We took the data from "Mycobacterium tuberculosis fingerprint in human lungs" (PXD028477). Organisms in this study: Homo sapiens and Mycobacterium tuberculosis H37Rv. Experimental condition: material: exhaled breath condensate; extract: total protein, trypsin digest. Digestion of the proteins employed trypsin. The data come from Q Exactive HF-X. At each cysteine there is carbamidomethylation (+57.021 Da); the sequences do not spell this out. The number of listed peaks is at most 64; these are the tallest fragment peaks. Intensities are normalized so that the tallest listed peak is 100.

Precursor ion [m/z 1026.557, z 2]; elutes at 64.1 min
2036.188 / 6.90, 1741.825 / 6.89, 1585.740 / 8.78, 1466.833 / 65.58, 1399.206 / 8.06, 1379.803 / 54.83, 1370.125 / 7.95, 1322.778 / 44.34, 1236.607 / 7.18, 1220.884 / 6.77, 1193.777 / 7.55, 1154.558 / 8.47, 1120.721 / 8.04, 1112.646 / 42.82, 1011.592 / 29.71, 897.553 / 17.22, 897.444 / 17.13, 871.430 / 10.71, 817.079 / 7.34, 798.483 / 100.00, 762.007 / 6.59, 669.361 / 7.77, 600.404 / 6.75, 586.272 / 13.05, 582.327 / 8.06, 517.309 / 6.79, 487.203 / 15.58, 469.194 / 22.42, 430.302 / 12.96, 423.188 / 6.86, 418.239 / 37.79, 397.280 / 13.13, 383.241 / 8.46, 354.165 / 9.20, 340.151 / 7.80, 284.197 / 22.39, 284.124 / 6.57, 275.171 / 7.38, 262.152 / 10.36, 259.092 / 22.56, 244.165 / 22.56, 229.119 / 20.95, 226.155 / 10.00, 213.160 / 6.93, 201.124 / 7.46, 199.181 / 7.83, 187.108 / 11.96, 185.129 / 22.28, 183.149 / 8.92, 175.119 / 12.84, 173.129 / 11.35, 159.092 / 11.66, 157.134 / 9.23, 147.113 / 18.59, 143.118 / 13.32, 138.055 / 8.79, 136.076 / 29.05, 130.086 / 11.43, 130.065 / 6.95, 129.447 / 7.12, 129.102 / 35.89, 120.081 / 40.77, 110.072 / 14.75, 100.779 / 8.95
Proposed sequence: EELDVSGPITNVPALVGVSR
Posterior probability: 99%
Alternatives: none
PTMs: none; Formula: C89H150N24O31; Theoretical neutral mass: 2051.0899 Da; Share of listed intensity explained: 57%; Backbone bonds with an ion: 13 of 19; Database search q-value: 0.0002; Measured neutral mass: 2051.099 Da
Peak labels: AL-28 internal = 157.13, y(1) = 175.12, AL internal = 185.13, VS internal = 187.11, LD-28 internal = 201.12, LV internal = 213.16, LD internal = 229.12, b(2) = 259.09, y(2) = 262.15, ALV internal = 284.20, b(3)-18 = 354.17, y(4) = 418.24, b(4)-18 = 469.19, b(4) = 487.20, y(5) = 517.31, b(5) = 586.27, y(8) = 798.48, y(9) = 897.55, y(10) = 1011.59, y(11) = 1112.65, b(12)-18 = 1236.61, y(13) = 1322.78, y(14) = 1379.80, y(15) = 1466.83